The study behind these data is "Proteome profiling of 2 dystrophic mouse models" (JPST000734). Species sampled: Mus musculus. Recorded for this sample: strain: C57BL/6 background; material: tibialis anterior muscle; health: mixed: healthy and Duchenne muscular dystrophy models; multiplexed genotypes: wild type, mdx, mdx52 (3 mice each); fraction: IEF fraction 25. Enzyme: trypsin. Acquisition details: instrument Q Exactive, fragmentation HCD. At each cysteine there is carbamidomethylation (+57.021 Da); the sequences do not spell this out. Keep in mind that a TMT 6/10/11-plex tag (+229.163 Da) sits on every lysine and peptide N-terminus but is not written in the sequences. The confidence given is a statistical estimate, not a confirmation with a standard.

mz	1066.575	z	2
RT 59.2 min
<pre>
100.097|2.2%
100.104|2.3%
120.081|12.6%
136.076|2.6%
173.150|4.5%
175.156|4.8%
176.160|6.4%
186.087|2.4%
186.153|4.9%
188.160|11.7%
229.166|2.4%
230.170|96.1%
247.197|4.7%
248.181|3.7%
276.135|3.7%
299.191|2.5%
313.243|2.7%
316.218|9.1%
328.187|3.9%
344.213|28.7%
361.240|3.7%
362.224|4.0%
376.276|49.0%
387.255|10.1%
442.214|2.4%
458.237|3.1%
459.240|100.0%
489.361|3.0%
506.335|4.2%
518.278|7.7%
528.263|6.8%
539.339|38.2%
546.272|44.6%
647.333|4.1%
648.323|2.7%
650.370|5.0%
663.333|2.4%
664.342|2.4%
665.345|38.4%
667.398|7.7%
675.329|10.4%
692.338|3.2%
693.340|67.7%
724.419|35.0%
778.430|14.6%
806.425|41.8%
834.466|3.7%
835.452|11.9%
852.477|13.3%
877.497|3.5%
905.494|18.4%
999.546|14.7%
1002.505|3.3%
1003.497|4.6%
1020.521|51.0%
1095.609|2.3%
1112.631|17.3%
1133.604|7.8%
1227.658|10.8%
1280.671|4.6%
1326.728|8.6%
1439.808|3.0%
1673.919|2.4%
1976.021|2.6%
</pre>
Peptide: NDSFIVDLFQGQYK (prob. 0.99)
Monoisotopic mass: 2131.1356 Da
Intensity explained: 89%
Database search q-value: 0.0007
Protein: Ubiquitin carboxyl-terminal hydrolase 19 (Usp19, Q3UJD6)
Location: 680-693
Taxon: Mus musculus
Measured neutral mass: 2131.135 Da
Assignments:
<pre>
100.097|2.2% = ?
100.104|2.3% = ?
120.081|12.6% = F immonium
136.076|2.6% = Y immonium
173.150|4.5% = ?
175.156|4.8% = ?
176.160|6.4% = ?
186.087|2.4% = int. QG
186.153|4.9% = ?
188.160|11.7% = ?
229.166|2.4% = ?
230.170|96.1% = intact tag
247.197|4.7% = ?
248.181|3.7% = ?
276.135|3.7% = int. FQ
299.191|2.5% = ?
313.243|2.7% = ?
316.218|9.1% = a1
328.187|3.9% = int. IVD
344.213|28.7% = b1
361.240|3.7% = ?
362.224|4.0% = ?
376.276|49.0% = y1
387.255|10.1% = ?
442.214|2.4% = b2-NH3
458.237|3.1% = ?
459.240|100.0% = b2
489.361|3.0% = ?
506.335|4.2% = ?
518.278|7.7% = a3
528.263|6.8% = b3-H2O
539.339|38.2% = y2
546.272|44.6% = b3
647.333|4.1% = ?
648.323|2.7% = ?
650.370|5.0% = y3-NH3
663.333|2.4% = ?
664.342|2.4% = ?
665.345|38.4% = a4
667.398|7.7% = y3
675.329|10.4% = b4-H2O
692.338|3.2% = ?
693.340|67.7% = b4
724.419|35.0% = y4
778.430|14.6% = a5
806.425|41.8% = b5
834.466|3.7% = ?
835.452|11.9% = y5-NH3
852.477|13.3% = y5
877.497|3.5% = a6
905.494|18.4% = b6
999.546|14.7% = y6
1002.505|3.3% = b7-H2O
1003.497|4.6% = b7-NH3
1020.521|51.0% = b7
1095.609|2.3% = y7-NH3
1112.631|17.3% = y7
1133.604|7.8% = b8
1227.658|10.8% = y8
1280.671|4.6% = b9
1326.728|8.6% = y9
1439.808|3.0% = y10
1673.919|2.4% = y12
1976.021|2.6% = ?
</pre>